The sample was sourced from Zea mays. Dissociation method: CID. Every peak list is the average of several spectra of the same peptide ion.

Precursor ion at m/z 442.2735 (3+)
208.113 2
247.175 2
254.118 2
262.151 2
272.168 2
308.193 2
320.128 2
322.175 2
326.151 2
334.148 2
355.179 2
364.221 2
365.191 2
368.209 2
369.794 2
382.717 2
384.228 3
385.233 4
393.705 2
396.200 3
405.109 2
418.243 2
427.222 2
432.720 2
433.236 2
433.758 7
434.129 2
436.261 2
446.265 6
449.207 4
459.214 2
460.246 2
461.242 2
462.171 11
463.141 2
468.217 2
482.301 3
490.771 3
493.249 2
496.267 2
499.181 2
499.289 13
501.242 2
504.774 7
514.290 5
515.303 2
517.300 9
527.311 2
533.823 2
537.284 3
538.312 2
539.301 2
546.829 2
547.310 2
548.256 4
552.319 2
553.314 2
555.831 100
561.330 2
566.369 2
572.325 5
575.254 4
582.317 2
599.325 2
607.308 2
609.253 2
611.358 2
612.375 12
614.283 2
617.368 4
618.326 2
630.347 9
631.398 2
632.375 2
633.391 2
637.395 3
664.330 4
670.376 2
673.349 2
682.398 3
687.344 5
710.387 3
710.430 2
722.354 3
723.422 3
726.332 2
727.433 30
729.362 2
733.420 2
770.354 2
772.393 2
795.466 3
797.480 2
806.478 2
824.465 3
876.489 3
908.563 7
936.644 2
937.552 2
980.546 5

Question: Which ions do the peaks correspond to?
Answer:
m/z 446.265: y4+
m/z 517.300: y5+
m/z 727.433: y7+
m/z 364.221: y7++
m/z 499.289: y9++
m/z 555.831: y10++
m/z 612.375: y11++
m/z 433.758: y8-NH3++
m/z 980.546: y9-NH3+
m/z 546.829: y10-H2O++
m/z 436.261: parent-H2O+++
m/z 384.228: int. INR

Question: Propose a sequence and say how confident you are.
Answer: TIINRPLAGTIR (almost certain, 99%)

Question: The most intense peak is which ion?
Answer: The peak at m/z 555.831 is the ion y10++, which here means the last 10 residues (INRPLAGTIR), charge 2+.

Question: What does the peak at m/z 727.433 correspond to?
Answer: The peak at m/z 727.433 is assigned to y7+, which represents the last 7 residues (PLAGTIR), charge 1+.

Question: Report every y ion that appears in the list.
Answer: y4, y5, y7, y9, y10 and y11.